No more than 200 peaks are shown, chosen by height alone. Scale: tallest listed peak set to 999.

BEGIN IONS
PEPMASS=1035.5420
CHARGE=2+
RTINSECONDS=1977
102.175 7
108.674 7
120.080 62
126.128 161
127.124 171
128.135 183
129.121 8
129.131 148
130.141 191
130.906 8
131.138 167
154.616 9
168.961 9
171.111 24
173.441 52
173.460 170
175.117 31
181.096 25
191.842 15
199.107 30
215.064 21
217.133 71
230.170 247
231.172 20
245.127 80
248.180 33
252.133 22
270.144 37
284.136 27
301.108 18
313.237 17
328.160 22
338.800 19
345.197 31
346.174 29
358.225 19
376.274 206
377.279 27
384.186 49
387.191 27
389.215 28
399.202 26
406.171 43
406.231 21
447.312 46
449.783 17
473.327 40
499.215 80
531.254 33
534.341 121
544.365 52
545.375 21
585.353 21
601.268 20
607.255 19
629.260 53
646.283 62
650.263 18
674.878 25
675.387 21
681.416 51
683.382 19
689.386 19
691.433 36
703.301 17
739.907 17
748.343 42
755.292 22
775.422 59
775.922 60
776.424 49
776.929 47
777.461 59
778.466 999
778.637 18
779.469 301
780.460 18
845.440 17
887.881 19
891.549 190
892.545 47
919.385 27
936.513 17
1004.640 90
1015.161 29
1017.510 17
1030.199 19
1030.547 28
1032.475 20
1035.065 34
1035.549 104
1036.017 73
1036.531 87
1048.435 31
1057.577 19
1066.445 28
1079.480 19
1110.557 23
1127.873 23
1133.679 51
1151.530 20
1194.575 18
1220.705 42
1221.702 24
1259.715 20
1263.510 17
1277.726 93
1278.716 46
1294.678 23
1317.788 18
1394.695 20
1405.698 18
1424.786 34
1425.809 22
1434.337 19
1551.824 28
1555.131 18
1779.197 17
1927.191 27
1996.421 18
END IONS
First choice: FPTANDFGSEIIPFSAK[+229.1629]
Match confidence: 99%
Cleavages seen: 14 of 16
Neutral mass: 2069.069 Da
Order not fixed by the main ion series: F1-P2, A4-N5
Peak labels: 376.274 is y1+ +K[+229.1629] | 447.312 is y2+ +A | 534.341 is y3+ +S | 681.416 is y4+ +F | 778.466 is y5+ +P | 891.549 is y6+ +I | 1004.640 is y7+ +I | 1133.679 is y8+ +E | 1220.705 is y9+ +S | 1277.726 is y10+ +G | 1424.786 is y11+ +F | 245.127 is b2+ +FP | 346.174 is b3+ +T | 531.254 is b5+ +AN | 646.283 is b6+ +D | 1066.445 is b10+ | 1259.715 is y10-H2O+ | 328.160 is b3-H2O+ | 399.202 is b4-H2O+ | 629.260 is b6-NH3+ | 919.385 is b9-H2O+ | 1048.435 is b10-H2O+ | 217.133 is a2+ | 171.111 is int(PT-CO) | 181.096 is int(PT-H2O) | 199.107 is int(PT) | 252.133 is int(PTA-H2O) | 270.144 is int(PTA) | 384.186 is int(PTAN) | 499.215 is int(PTAND) | 120.080 is Imm-F | 230.170 is cleaved tag | 126.128 is tag reporter | 127.124 is tag reporter | 128.135 is tag reporter | 129.131 is tag reporter | 130.141 is tag reporter | 131.138 is tag reporter | 231.172 is cleaved tag isotope | 377.279 is y1+ isotope | 779.469 is y5+ isotope | 892.545 is y6+ isotope | 1221.702 is y9+ isotope

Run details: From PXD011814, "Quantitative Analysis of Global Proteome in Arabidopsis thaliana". This sample is of Arabidopsis thaliana origin. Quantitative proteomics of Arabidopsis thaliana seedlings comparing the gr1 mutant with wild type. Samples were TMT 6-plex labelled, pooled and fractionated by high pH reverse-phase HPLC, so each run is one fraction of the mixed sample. The proteins had been digested by trypsin. Instrument: Q Exactive; fragmentation: HCD.